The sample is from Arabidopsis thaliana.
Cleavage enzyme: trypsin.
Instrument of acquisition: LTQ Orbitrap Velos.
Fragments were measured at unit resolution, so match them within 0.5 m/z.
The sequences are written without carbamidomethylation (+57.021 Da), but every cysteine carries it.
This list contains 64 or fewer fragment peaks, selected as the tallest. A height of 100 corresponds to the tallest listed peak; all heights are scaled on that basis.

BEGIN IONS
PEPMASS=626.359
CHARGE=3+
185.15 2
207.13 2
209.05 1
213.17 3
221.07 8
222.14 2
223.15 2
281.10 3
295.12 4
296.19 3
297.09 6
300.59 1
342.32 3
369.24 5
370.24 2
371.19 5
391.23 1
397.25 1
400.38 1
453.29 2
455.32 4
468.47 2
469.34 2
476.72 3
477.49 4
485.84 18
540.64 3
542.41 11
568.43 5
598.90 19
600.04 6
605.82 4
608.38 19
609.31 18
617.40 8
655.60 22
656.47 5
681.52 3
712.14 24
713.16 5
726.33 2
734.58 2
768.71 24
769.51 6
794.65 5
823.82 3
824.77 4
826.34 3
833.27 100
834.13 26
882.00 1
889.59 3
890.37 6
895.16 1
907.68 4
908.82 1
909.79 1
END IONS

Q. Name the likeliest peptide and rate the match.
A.
1. VLELLLILEQHWSQR (confidence 0.99)

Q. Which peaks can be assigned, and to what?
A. 213.17: b2, 342.32: b3, 455.32: b4, 485.84: y7(2+), 542.41: y8(2+), 568.43: b5, 598.90: y9(2+), 655.60: y10(2+), 681.52: b6, 712.14: y11(2+), 768.71: y12(2+), 794.65: b7, 833.27: y13(2+), 907.68: b8, 908.82: b8 M+1

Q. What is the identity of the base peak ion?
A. The peak at m/z 833.27 is the ion y13(2+), which here means the last 13 residues (ELLLILEQHWSQR), charge 2+.

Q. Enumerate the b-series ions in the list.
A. b2, b3, b4, b5, b6, b7 and b8.

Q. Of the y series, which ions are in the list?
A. y7, y8, y9, y10, y11, y12 and y13.

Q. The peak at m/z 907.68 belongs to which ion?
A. Peak at m/z 907.68, assigned b8: the first 8 residues (VLELLLIL), charge 1+.